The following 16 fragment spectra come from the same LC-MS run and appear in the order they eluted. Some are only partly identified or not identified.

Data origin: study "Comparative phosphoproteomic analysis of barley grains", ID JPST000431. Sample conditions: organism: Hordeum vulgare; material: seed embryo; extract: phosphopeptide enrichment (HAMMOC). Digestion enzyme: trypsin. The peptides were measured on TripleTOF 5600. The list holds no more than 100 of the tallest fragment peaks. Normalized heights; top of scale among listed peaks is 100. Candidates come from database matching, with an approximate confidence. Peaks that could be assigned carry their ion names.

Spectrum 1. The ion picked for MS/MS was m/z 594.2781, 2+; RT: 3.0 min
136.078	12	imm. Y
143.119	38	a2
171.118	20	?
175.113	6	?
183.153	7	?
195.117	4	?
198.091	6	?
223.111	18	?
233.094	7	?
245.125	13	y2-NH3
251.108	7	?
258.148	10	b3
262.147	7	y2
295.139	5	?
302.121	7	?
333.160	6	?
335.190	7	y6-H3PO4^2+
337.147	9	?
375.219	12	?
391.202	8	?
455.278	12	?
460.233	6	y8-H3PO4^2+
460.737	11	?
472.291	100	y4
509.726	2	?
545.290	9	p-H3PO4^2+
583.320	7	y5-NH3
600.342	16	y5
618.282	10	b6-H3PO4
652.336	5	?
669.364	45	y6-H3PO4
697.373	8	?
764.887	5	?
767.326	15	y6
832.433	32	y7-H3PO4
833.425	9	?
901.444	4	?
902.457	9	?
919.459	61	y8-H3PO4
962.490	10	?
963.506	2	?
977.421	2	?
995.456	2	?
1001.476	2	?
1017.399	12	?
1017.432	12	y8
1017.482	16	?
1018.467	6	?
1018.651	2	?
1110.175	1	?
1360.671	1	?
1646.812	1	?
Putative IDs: {"GISYS(ph)QPLSR": 0.95}
Share of listed intensity explained: 62%
Bond coverage: 6 of 9
Residues whose order the peaks leave open: G1-I2, P7-L8, S9-R10

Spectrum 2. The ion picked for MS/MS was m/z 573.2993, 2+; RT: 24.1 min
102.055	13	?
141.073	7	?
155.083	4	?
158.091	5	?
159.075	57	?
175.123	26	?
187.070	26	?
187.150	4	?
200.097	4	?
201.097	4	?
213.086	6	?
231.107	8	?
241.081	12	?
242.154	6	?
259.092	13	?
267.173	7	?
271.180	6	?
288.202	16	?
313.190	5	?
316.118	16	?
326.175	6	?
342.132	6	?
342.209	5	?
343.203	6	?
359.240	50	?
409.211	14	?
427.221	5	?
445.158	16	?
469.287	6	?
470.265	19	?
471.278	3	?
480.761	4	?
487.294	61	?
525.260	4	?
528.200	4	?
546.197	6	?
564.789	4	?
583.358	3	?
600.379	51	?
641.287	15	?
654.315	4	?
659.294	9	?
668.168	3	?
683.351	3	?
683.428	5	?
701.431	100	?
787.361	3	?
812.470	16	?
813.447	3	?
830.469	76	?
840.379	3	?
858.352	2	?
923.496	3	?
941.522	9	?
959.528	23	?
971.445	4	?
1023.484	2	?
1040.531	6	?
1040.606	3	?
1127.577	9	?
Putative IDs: unassigned

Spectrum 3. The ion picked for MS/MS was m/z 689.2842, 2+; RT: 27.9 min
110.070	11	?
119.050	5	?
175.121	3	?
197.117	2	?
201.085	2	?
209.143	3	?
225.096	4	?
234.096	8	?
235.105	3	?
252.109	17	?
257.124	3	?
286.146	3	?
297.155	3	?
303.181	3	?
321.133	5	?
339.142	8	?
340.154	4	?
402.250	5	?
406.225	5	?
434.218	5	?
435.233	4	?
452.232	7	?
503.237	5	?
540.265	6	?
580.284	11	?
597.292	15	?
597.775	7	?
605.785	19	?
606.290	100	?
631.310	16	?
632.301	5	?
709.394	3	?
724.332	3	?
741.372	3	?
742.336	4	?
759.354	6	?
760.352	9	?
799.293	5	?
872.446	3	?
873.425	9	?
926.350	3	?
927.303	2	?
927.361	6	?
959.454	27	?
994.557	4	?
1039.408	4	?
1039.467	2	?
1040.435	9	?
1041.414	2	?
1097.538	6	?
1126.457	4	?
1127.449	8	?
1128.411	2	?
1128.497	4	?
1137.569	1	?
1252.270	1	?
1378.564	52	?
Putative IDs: no confident match

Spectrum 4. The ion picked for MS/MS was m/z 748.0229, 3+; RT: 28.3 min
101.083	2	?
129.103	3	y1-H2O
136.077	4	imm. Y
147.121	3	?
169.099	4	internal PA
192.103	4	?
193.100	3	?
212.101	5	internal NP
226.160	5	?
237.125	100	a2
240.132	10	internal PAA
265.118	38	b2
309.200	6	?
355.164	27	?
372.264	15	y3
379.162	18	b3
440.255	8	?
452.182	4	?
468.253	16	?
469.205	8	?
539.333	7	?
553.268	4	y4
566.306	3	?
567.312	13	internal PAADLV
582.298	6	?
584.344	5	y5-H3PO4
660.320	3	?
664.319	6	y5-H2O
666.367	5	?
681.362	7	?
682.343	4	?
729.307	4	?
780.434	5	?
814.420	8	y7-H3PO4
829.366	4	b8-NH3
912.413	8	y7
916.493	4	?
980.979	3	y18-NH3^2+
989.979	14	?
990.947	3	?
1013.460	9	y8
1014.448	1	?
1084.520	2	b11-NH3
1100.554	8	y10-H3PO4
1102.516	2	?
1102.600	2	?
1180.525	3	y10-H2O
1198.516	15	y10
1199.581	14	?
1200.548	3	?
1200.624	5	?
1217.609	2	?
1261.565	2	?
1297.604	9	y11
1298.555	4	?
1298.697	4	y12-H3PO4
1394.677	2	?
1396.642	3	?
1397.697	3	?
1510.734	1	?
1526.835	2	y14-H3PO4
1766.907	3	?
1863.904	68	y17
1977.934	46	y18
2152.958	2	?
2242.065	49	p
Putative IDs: {"TYNPAADLVVGQTTEET(ph)PKK": 0.98}
Share of listed intensity explained: 70%
Bond coverage: 8 of 19
Residues whose order the peaks leave open: T1-Y2, P4-V9, G11-Q12, T14-E16, P18-K20

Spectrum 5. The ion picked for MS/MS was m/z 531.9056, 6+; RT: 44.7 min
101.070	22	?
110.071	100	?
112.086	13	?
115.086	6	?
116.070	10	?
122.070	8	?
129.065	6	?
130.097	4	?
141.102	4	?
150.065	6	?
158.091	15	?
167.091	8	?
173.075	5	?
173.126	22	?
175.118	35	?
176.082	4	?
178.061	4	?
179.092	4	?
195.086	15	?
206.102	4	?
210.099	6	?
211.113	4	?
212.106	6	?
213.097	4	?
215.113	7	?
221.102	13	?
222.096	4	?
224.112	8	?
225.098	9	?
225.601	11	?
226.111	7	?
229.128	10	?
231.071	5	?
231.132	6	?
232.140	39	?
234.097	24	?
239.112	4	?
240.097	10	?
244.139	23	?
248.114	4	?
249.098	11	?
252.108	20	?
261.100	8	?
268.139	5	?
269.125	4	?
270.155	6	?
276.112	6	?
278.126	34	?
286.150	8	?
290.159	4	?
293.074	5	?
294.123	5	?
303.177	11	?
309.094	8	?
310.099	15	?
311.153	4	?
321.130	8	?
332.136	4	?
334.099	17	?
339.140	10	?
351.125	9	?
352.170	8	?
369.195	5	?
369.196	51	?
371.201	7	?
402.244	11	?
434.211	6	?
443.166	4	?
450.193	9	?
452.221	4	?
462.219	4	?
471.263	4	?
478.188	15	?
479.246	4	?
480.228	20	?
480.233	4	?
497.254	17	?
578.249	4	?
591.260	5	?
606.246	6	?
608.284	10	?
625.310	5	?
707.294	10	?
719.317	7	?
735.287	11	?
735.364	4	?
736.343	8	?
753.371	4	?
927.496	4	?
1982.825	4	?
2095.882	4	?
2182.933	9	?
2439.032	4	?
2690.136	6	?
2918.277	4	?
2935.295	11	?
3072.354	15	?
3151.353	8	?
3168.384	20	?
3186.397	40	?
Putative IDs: no reliable match

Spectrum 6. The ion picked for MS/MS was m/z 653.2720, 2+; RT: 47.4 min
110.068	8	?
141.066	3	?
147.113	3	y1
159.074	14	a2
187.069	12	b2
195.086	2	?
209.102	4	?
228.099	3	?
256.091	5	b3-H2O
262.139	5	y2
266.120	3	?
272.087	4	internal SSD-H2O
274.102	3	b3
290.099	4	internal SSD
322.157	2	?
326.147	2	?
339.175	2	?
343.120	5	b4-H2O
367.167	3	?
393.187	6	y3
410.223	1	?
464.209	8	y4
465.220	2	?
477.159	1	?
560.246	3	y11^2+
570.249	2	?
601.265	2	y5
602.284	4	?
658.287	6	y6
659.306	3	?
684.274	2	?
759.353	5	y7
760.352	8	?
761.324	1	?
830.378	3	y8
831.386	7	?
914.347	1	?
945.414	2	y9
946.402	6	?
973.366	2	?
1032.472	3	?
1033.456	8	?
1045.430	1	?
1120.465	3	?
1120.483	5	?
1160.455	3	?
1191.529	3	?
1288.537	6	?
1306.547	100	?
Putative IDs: {"DASSDATGHAMDK": 0.99}
Share of listed intensity explained: 31%
Bond coverage: 11 of 12
Residues whose order the peaks leave open: D1-A2

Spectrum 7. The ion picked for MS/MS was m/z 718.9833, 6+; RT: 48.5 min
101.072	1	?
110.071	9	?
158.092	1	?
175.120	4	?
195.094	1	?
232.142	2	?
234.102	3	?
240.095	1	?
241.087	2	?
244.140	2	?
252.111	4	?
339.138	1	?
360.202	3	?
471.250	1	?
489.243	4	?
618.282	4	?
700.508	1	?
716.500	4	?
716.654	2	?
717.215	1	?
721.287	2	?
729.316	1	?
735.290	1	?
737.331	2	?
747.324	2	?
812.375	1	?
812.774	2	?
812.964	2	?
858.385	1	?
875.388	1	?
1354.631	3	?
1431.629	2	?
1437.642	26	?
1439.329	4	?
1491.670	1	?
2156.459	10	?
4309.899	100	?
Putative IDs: unidentified

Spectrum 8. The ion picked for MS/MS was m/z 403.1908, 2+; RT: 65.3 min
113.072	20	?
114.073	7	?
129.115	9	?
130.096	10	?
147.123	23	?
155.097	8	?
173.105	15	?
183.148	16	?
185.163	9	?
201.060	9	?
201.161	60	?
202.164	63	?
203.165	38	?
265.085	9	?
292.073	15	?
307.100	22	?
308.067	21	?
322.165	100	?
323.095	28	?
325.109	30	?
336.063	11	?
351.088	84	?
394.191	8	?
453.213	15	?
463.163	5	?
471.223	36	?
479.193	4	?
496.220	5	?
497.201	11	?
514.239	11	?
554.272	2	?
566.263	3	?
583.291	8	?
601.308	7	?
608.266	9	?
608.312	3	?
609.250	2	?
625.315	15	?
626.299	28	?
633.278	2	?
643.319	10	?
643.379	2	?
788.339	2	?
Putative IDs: no confident match

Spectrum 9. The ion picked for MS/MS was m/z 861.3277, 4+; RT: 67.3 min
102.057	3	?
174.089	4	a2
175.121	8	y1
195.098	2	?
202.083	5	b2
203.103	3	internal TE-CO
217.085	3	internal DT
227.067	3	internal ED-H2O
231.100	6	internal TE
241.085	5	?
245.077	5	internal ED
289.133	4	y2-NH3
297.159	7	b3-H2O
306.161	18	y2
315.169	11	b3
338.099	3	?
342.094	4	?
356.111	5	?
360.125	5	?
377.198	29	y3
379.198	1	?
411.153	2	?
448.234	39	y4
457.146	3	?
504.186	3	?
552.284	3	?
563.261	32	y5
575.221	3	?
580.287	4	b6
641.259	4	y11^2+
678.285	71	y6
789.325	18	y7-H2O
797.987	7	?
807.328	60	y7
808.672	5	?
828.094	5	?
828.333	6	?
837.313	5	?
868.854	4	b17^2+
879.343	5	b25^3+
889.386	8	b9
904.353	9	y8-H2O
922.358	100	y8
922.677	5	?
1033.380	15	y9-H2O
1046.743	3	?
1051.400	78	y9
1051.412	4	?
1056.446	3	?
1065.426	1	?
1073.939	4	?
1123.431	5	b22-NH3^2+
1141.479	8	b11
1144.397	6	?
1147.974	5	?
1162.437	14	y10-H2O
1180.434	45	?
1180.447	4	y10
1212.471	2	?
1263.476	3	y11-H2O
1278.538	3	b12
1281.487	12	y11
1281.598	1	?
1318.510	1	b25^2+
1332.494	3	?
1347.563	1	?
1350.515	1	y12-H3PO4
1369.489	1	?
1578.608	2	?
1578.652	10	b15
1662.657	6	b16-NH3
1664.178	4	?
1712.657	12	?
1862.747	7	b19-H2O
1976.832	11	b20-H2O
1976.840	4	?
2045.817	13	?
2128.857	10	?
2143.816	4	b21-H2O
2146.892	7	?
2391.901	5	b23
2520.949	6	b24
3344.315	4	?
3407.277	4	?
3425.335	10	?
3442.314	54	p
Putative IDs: {"NSIAGHGHDHDHGQDTGGSNS(ph)TEEDEDDAAMR": 0.55, "NSIAGHGHDHDHGQDTGGS(ph)NSTEEDEDDAAMR": 0.35, "NSIAGHGHDHDHGQDT(ph)GGSNSTEEDEDDAAMR": 0.05}
These differ only in where the modification sits.

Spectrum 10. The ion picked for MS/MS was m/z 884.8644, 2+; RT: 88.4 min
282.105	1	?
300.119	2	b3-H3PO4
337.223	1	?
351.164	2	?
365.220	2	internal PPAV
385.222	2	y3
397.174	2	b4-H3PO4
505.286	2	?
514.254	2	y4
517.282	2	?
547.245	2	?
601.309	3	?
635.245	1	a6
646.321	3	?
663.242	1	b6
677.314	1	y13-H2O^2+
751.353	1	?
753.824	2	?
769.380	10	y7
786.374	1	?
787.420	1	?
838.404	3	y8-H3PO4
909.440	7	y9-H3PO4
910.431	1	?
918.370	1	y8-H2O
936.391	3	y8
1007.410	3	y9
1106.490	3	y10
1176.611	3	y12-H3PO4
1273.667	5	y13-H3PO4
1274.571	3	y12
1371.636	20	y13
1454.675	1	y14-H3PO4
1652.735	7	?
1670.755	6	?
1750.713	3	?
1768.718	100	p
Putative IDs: {"(ac)-SST(ph)PPAVAS(ph)PASEHTK": 0.60, "(ac)-S(ph)STPPAVAS(ph)PASEHTK": 0.25, "(ac)-SS(ph)TPPAVAS(ph)PASEHTK": 0.10}
These differ only in where the modification sits.

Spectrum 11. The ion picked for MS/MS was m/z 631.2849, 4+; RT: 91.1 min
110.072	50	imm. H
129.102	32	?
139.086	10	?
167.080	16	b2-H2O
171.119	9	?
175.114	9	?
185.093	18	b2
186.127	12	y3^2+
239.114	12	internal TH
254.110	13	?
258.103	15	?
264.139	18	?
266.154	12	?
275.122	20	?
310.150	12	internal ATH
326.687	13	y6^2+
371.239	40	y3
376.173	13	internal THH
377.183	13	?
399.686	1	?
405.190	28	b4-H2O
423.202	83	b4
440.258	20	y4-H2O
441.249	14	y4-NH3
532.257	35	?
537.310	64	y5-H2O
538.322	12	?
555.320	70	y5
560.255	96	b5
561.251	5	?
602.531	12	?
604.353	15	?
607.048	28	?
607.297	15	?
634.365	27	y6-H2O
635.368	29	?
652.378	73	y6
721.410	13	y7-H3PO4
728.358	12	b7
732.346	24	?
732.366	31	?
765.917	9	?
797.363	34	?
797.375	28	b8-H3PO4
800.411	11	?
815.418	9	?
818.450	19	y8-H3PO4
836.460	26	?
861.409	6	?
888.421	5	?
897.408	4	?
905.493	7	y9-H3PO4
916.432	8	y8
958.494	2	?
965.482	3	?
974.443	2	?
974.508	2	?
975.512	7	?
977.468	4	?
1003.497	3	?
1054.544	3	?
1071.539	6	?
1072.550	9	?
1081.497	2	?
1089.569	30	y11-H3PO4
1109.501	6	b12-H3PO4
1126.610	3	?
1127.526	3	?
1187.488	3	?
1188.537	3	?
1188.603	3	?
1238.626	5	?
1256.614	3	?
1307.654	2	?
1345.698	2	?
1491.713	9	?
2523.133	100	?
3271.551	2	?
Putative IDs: {"(ac)-AATHHPAS(ph)PTGGKPSSPS(ph)PPSPVR": 0.90}
Share of listed intensity explained: 55%
Bond coverage: 8 of 23
Residues whose order the peaks leave open: A1-A2, T3-H4, P6-A7, S8-S16, P17-S18, P20-S21, P22-R24

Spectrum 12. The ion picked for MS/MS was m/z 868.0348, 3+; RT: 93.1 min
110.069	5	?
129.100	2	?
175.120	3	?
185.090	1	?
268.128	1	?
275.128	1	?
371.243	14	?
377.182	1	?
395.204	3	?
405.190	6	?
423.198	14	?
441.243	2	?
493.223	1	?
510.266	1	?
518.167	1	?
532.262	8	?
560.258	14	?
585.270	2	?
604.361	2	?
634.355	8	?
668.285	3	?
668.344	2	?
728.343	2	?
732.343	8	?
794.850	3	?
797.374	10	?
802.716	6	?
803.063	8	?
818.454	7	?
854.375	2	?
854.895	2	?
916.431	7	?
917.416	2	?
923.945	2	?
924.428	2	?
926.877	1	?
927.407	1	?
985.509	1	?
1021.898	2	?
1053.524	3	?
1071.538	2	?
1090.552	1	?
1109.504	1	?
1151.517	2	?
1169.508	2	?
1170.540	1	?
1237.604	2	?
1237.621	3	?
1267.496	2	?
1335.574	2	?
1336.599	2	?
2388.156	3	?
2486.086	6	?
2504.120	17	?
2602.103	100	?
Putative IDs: unidentified

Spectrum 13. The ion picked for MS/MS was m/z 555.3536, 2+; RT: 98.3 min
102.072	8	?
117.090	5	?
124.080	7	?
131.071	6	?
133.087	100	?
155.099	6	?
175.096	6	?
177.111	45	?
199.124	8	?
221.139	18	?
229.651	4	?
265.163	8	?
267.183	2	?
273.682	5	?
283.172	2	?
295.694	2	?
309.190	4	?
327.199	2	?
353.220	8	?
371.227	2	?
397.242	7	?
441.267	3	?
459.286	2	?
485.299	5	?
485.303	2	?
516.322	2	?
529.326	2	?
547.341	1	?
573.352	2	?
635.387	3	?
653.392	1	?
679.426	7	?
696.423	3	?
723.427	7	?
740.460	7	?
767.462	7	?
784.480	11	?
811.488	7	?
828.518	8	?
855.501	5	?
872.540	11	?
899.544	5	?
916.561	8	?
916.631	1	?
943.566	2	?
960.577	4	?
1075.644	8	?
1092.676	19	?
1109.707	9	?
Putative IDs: none found

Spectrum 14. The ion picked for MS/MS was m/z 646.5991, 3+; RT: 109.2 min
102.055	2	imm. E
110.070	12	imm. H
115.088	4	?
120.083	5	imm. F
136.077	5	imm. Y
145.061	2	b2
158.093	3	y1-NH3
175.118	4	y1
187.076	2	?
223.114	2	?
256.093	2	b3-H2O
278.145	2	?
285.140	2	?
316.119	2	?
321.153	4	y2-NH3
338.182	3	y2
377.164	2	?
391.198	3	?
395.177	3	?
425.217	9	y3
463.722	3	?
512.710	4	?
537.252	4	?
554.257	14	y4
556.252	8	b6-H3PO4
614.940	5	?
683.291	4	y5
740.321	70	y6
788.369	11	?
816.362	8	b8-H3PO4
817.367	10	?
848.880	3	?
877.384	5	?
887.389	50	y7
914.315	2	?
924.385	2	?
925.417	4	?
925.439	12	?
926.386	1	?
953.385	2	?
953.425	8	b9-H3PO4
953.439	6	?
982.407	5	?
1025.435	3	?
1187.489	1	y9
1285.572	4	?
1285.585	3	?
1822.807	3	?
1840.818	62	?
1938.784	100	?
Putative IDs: {"SGES(ph)GRPYHFGEESYR": 0.70, "S(ph)GESGRPYHFGEESYR": 0.30}
These differ only in where the modification sits.

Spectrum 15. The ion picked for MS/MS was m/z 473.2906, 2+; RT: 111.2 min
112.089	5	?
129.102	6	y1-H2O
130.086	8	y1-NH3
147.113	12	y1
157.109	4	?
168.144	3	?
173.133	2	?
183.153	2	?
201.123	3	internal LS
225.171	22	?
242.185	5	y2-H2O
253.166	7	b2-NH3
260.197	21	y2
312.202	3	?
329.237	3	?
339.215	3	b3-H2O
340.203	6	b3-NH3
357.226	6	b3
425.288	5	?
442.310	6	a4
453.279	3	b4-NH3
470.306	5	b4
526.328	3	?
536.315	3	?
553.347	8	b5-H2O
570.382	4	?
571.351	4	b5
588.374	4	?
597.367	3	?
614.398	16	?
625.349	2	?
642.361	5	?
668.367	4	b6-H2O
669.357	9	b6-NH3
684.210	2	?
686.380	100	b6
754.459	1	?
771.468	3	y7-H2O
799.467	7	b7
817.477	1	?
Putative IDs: {"RLSLTDIK": 0.85}
Share of listed intensity explained: 71%
Bond coverage: 5 of 7
Residues whose order the peaks leave open: R1-S3

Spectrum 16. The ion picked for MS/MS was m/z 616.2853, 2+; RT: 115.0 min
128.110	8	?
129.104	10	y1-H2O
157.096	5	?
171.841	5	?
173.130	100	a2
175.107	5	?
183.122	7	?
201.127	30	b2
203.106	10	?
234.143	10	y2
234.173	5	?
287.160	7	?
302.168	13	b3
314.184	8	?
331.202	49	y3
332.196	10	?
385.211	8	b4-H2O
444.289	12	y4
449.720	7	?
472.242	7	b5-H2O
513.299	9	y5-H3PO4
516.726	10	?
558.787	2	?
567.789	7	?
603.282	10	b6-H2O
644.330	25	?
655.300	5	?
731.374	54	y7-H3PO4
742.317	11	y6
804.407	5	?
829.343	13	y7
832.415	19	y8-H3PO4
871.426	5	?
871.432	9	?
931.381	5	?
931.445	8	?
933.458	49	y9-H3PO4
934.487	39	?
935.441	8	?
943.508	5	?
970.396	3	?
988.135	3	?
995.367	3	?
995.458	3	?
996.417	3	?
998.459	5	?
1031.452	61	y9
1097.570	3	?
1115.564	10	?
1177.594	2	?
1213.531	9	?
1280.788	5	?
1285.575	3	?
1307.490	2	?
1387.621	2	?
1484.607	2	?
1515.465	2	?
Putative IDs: {"TVTTSMS(ph)LPSK": 0.95}
Share of listed intensity explained: 63%
Bond coverage: 7 of 10
Residues whose order the peaks leave open: T1-V2, M6-S7, S10-K11